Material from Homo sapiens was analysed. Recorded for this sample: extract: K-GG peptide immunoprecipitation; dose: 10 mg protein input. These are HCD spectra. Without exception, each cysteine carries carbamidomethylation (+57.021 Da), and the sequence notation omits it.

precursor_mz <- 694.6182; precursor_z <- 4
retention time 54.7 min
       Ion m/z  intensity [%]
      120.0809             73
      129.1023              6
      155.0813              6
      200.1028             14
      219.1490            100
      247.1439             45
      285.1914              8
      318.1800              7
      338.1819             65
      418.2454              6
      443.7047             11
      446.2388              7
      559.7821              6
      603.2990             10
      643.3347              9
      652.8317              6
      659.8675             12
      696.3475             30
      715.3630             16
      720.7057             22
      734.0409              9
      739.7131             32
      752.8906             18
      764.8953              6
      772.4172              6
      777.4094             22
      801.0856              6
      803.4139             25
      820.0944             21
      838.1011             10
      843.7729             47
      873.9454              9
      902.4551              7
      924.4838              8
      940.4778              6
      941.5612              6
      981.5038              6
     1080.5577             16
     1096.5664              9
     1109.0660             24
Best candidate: FVAGALGPTNKTLSVSPSVERPDYRN (90%)
Molecular formula: C122H195N35O39; Precursor mass error: +3.1 ppm; Explained intensity: 61%; Protein: Methionine synthase (MTR, Q99707); Neutral mass: 2774.444 Da; Residues the ladder does not order: F1-V2, P8-T9, K11-N26
Peak identities:
924.4838: y(16)^2
981.5038: y(17)^2
1080.5577: y(19)^2
720.7057: y(19)^3
1109.0660: y(20)^2
739.7131: y(20)^3
777.4094: y(21)^3
801.0856: y(22)^3
820.0944: y(23)^3
843.7729: y(24)^3
247.1439: b(2)
318.1800: b(3)
446.2388: b(5)
219.1490: a(2)
418.2454: a(5)
155.0813: internal GP
200.1028: internal AGA
120.0809: imm F